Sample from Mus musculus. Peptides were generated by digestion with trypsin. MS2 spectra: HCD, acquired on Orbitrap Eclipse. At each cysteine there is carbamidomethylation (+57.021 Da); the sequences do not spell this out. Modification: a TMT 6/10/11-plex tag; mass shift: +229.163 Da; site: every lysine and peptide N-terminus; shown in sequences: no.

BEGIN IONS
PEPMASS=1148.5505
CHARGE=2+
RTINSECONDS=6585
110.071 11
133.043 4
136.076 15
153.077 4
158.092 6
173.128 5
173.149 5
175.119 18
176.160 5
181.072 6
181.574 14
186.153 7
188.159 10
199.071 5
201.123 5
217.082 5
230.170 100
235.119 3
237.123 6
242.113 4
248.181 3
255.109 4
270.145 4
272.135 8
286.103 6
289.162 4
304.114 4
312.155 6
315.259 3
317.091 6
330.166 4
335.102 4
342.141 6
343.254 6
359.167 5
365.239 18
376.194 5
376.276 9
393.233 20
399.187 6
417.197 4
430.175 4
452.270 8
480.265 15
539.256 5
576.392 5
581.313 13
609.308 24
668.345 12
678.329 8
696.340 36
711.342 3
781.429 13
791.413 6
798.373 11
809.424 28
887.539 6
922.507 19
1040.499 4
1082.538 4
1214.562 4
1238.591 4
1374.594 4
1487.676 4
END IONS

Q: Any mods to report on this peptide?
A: No, nothing to report.

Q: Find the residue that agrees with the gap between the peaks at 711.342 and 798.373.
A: The gap equals 87.031 and corresponds to serine (S), which has a residue mass of 87.032.

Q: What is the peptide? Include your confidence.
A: YSESLLCSSLESATYSNR
Match confidence: almost certain, 99%

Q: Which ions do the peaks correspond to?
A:
133.043 C(cam) immonium
136.076 Y immonium
158.092 y1-NH3
173.128 internal-SL-CO
175.119 y1
199.071 internal-SE-H2O
201.123 internal-SL
217.082 internal-SE
230.170 tag ion
272.135 y2-NH3
286.103 internal-SES-H2O
289.162 y2
304.114 internal-SES
312.155 internal-ESL-H2O
317.091 internal-CSS-H2O
330.166 internal-ESL
335.102 internal-CSS
359.167 y3-NH3
365.239 a1
376.194 y3
393.233 b1
417.197 internal-SESL
452.270 a2
480.265 b2
539.256 y4
581.313 a3
609.308 b3
668.345 a4
678.329 b4-H2O
696.340 b4
711.342 y6
781.429 a5
791.413 b5-H2O
798.373 y7
809.424 b5
922.507 b6
1040.499 y9
1082.538 b7
1214.562 y11
1238.591 b9-H2O
1374.594 y12
1487.676 y13

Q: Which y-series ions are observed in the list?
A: y1, y2, y3, y4, y6, y7, y9, y11, y12 and y13.

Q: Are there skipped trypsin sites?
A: No site was missed.

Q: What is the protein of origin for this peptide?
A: Mitochondrial import receptor subunit TOM34 (Tomm34, Q9CYG7), residues 216 to 233.